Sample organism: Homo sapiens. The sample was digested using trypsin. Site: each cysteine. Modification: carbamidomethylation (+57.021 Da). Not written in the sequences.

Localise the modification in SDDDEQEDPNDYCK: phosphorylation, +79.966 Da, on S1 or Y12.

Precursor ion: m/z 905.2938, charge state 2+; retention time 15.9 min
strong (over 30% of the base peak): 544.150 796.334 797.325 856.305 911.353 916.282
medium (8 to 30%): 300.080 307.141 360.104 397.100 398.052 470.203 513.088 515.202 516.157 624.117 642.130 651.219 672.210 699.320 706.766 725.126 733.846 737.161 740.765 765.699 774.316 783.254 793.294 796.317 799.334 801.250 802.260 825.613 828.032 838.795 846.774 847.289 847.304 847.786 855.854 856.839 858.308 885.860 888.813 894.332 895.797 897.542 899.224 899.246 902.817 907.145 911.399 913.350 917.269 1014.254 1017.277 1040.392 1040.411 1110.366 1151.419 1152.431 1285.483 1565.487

The site of modification is S1; the peptide is S[Phospho]DDDEQEDPNDYCK. Agreement with y6 at 796.334, y7 at 911.353 and b8 at 1014.254 is found for S1 but not for Y12.

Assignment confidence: 99%
Fragment annotation: {"307.141": "y2", "470.203": "y3", "796.334": "y6", "911.353": "y7", "1040.392": "y8", "706.766": "y11^2+", "398.052": "b3", "513.088": "b4", "642.130": "b5", "899.224": "b7", "1014.254": "b8", "894.332": "y7-NH3", "1151.419": "y9-NH3", "300.080": "b3-H3PO4", "544.150": "b5-H3PO4", "624.117": "b5-H2O", "672.210": "b6-H3PO4", "801.250": "b7-H3PO4", "916.282": "b8-H3PO4", "1565.487": "b13-H3PO4", "856.305": "p-H3PO4^2+", "360.104": "DDE internal", "1152.431": "y9-NH3 isotope"}